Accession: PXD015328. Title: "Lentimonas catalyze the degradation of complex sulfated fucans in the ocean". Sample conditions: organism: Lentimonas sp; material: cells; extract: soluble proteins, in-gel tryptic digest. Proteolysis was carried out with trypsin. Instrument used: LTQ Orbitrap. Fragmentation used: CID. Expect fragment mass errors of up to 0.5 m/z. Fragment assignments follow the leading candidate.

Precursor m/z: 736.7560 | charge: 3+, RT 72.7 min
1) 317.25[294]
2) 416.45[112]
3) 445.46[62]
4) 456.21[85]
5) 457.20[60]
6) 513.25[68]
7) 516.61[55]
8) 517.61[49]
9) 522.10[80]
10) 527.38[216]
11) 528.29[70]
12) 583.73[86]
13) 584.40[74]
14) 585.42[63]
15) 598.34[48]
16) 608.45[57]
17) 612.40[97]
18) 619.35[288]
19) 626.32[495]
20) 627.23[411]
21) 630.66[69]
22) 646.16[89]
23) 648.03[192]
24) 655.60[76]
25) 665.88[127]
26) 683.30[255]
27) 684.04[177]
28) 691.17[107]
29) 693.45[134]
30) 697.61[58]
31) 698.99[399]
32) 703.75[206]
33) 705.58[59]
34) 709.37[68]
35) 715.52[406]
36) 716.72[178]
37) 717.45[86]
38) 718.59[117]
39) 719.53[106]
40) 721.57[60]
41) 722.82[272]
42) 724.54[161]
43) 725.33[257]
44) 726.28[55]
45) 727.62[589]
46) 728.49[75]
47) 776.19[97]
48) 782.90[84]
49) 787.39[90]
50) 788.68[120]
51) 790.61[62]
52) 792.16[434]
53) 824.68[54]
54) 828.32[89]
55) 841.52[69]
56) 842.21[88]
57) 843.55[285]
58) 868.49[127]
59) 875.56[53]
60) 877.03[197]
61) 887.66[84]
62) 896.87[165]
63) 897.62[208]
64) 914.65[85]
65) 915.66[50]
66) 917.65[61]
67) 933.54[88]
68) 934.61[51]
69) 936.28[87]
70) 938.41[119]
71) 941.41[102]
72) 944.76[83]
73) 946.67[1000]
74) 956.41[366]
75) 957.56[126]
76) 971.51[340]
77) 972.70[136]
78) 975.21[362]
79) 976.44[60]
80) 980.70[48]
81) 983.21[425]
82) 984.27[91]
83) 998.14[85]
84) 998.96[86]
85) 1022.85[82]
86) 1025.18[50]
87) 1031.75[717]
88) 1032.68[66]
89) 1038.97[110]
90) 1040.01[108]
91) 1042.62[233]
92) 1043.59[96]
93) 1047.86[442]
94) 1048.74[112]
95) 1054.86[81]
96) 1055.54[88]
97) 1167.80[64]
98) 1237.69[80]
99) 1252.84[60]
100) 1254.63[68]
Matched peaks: 317.25 [y3 +GLK] | 416.45 [y4 +V] | 715.52 [y7 +GEL] | 843.55 [y8 +Q] | 914.65 [y9 +A] | 971.51 [y10 +G] | 1042.62 [y11 +A] | 522.10 [y11^2] | 1252.84 [y13 +PL] | 691.17 [y14^2 +Q] | 792.16 [y16^2 +TT] | 841.52 [y17^2 +V] | 877.03 [y18^2 +A] | 1047.86 [y22^2] | 456.21 [b5] | 626.32 [b7 +AV] | 727.62 [b8 +T] | 828.32 [b9 +T] | 956.41 [b10 +Q] | 1237.69 [b13 +PLA] | 619.35 [b13^2] | 648.03 [b14^2 +G] | 776.19 [b17^2 +AQG] | 946.67 [b20^2 +ELV] | 975.21 [b21^2 +G] | 1031.75 [b22^2 +L] | 608.45 [b7-H2O] | 709.37 [b8-H2O] | 527.38 [b6 or b11^2] | 716.72 [y7+i] | 728.49 [b8+i] | 915.66 [y9+i] | 957.56 [b10+i] | 972.70 [y10+i] | 1043.59 [y11+i]
Possible sequences:
* ITGLAAVTTQPLAGAQGELVGLK (confident, 99%)
Chemical formula: C98H170N26O31 | Calculated monoisotopic mass: 2207.2525 Da | Mass error: -2.9 ppm | Neutral mass: 2207.246 Da | Peptide ends: one end was not made by the enzyme | Order not shown by the fragments: T2-A5, P11-L12, E18-L19